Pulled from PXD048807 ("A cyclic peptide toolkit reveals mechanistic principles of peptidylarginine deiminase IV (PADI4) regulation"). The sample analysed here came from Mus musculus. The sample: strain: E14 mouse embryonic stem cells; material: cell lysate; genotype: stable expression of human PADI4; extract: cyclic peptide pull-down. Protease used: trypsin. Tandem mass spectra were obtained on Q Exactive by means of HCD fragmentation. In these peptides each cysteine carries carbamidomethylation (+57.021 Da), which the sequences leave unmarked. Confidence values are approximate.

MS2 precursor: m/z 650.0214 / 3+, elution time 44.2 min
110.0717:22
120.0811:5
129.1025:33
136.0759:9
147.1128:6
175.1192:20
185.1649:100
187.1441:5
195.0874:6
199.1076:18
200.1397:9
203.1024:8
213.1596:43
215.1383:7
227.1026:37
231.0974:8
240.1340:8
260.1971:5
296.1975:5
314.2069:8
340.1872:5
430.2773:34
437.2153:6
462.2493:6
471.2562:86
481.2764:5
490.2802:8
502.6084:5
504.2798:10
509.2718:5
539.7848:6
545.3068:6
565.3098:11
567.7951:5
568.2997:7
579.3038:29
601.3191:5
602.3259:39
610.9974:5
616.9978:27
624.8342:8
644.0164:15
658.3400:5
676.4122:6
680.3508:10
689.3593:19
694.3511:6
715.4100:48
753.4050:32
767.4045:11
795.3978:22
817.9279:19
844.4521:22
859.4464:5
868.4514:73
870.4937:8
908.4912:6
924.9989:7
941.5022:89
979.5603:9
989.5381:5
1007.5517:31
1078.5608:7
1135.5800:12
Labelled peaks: 175.1192 [y1 +R] | 430.2773 [y4 +AIA] | 545.3068 [y5 +D] | 602.3259 [y6 +G] | 715.4100 [y7 +I] | 844.4521 [y8 +E] | 941.5022 [y9 +P] | 471.2562 [y9²⁺] | 1078.5608 [y10 +H] | 539.7848 [y10²⁺] | 1135.5800 [y11 +G] | 568.2997 [y11²⁺] | 624.8342 [y12²⁺ +L] | 689.3593 [y13²⁺ +E] | 753.4050 [y14²⁺ +K] | 817.9279 [y15²⁺ +E] | 868.4514 [y16²⁺ +T] | 579.3038 [y16³⁺] | 924.9989 [y17²⁺ +L] | 616.9978 [y17³⁺] | 213.1596 [b2 +VL] | 314.2069 [b3 +T] | 870.4937 [b8] | 1007.5517 [b9 +H] | 504.2798 [b9²⁺] | 462.2493 [y9-H2O²⁺] | 680.3508 [y13-H2O²⁺] | 859.4464 [y16-H2O²⁺] | 296.1975 [b3-H2O] | 989.5381 [b9-H2O] | 185.1649 [a2] | 979.5603 [a9] | 644.0164 [parent-H2O³⁺] | 187.1441 [int. LT-CO] | 195.0874 [int. GH] | 199.1076 [int. PE-CO] | 203.1024 [int. TE-CO] | 215.1383 [int. LT] | 227.1026 [int. PE] | 231.0974 [int. TE] | 340.1872 [int. PEI] | 437.2153 [int. ELGH] | 110.0717 [immonium H]
Best match: VLTEKELGHPEIGDAIAR (near certain, 99%)
Mods: none; Formula: C85H142N24O28; Theoretical neutral mass: 1947.0425 Da; Mass error: -0.1 ppm; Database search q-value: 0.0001; Source protein: Farnesyl pyrophosphate synthase (Fdps, Q920E5); Residues: 27-44